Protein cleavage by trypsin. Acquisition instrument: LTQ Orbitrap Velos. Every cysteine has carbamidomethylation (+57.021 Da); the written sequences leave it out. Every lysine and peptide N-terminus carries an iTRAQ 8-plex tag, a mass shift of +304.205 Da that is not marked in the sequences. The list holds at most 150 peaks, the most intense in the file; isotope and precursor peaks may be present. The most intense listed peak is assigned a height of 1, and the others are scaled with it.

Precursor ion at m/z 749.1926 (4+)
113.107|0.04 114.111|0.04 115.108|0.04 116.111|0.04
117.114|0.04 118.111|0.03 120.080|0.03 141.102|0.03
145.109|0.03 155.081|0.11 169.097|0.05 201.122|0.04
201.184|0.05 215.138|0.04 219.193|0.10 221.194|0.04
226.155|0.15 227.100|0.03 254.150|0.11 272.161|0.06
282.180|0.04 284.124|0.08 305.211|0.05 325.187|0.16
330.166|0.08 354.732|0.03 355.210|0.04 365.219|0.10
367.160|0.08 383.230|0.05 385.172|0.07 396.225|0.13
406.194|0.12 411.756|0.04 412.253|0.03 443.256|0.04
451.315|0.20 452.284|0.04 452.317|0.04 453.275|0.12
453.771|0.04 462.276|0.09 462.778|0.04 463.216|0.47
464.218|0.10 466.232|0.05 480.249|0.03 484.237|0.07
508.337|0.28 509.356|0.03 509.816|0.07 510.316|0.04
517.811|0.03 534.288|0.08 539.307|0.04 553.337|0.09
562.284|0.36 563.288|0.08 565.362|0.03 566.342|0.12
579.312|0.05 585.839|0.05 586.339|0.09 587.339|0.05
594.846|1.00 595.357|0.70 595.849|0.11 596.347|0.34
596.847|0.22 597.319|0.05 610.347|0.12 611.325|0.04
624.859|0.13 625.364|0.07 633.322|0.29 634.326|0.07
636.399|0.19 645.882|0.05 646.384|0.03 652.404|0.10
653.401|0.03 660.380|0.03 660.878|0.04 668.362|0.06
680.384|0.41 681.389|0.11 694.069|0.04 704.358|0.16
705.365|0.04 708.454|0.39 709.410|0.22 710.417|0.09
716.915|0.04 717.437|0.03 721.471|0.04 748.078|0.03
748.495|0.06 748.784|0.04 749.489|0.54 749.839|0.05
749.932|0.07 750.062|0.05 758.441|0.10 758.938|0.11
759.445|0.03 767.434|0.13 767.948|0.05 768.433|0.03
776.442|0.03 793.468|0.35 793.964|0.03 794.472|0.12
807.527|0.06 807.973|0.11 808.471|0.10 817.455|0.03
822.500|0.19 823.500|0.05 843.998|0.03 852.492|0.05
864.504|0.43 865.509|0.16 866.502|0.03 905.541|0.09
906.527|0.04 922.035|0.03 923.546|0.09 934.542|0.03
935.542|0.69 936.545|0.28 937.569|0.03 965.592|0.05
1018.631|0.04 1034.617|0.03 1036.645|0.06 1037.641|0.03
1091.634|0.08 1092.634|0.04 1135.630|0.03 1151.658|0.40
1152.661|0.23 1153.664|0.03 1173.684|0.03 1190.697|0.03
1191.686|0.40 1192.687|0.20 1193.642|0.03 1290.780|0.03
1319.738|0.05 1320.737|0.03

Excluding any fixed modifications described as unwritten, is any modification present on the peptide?
None.

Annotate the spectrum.
451.315	y1
508.337	y2
708.454	y4
354.732	y4++
807.527	y5
965.592	y7
1191.686	y9
596.347	y9++
645.882	y10++
922.035	y16++
539.307	b2
610.347	b3
709.410	b4
822.500	b5
923.546	b6
1036.645	b7
1151.658	b8
1319.738	b10
1173.684	y9-H2O
864.504	y15-H2O++
905.541	b6-H2O
1018.631	b7-H2O
254.150	int. TVA-H2O
272.161	int. TVA
282.180	int. PAL
284.124	int. DPA
330.166	int. TLD
383.230	int. PALT
385.172	int. PEGT
484.237	int. PEGTV
553.337	int. PALTVA
597.319	int. PEGTVI
305.211	cleaved tag
113.107	reporter
114.111	reporter
115.108	reporter
116.111	reporter
117.114	reporter
118.111	reporter
452.317	y1 M+1
596.847	y9++ M+1
646.384	y10++ M+1
710.417	b4 M+1
823.500	b5 M+1
1037.641	b7 M+1
1152.661	b8 M+1
1153.664	b8 M+2
1192.687	y9 M+1
1320.737	b10 M+1

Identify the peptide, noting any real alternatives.
SFAVLTLDPALTVAVPEGTVISGK (prob. 0.99)

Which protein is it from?
Uncharacterized protein (PTTT1_LOCUS39312, A0A8J9TIT4), residues 37 to 60.